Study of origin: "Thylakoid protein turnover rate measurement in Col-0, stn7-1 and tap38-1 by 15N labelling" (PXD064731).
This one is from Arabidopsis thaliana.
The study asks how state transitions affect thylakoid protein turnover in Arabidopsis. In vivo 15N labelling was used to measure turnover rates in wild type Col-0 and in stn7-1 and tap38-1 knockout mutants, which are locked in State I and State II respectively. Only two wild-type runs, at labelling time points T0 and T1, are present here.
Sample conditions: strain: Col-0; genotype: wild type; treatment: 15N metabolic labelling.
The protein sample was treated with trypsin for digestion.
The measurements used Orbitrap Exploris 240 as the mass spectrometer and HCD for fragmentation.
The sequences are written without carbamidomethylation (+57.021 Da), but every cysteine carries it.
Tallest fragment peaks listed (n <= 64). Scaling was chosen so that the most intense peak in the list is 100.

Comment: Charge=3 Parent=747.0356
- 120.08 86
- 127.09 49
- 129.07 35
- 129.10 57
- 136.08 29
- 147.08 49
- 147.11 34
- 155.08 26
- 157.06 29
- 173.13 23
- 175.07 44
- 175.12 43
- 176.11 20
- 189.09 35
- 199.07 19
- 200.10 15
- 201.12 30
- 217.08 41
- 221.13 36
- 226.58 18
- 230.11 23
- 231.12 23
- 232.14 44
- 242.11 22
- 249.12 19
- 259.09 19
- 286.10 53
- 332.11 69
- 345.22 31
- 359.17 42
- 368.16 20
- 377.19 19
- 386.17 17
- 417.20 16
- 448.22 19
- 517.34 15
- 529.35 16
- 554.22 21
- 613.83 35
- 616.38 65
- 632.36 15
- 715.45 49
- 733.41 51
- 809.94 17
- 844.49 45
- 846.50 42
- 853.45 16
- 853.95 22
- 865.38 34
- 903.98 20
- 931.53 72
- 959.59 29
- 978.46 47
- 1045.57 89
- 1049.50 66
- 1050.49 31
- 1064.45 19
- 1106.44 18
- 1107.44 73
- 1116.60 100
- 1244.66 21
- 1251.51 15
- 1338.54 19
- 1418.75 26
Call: SSEETSSIDTNELITDLKEK, 0.99
Chemical formula: C92H155N23O41; Calculated mass: 2238.0751 Da; Precursor mass error: +4.4 ppm; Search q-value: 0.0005; Specificity: one end was not made by the enzyme
Annotated peaks: 129.10 -> y1-H2O, 147.08 -> a2, 147.11 -> y1, 157.06 -> b2-H2O, 175.07 -> b2, 286.10 -> b3-H2O, 517.34 -> y4, 632.36 -> y5, 733.41 -> y6, 809.94 -> y14++, 846.50 -> y7, 853.45 -> y15++, 853.95 -> y15++ 13C, 903.98 -> y16++, 959.59 -> y8, 1418.75 -> y12